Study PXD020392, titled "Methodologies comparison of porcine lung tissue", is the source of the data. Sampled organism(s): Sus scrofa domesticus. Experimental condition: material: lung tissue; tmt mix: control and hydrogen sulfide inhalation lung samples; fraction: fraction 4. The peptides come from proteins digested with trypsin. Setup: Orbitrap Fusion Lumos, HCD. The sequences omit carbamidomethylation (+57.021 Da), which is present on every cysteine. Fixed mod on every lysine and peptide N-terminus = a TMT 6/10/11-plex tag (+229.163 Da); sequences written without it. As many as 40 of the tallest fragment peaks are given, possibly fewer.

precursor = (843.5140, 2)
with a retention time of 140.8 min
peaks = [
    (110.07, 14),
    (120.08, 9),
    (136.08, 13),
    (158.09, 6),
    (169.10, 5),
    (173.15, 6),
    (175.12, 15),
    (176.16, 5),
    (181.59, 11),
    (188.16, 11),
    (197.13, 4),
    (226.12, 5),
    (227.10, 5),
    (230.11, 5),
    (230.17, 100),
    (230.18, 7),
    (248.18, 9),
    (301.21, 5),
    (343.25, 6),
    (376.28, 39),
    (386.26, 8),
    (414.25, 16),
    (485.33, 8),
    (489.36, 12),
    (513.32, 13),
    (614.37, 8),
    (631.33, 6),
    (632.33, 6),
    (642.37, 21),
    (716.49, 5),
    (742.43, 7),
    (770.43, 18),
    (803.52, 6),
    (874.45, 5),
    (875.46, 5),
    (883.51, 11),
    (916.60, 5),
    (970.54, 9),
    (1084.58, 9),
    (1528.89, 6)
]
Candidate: PSVEQLSNLIK
Match probability: 0.99
Molecular formula: C70[13C]8H134N16[15N]2O22; Theoretical neutral mass: 1685.0129 Da; Backbone bonds with an ion: 9 of 10
Peaks accounted for: y1 = 376.28; y2 = 489.36; y4 = 716.49; y5 = 803.52; y6 = 916.60; b2 = 414.25; b3 = 513.32; b4 = 642.37; b5 = 770.43; b6 = 883.51; b7 = 970.54; b8 = 1084.58; a2 = 386.26; a3 = 485.33; a4 = 614.37; a5 = 742.43; tag ion = 230.17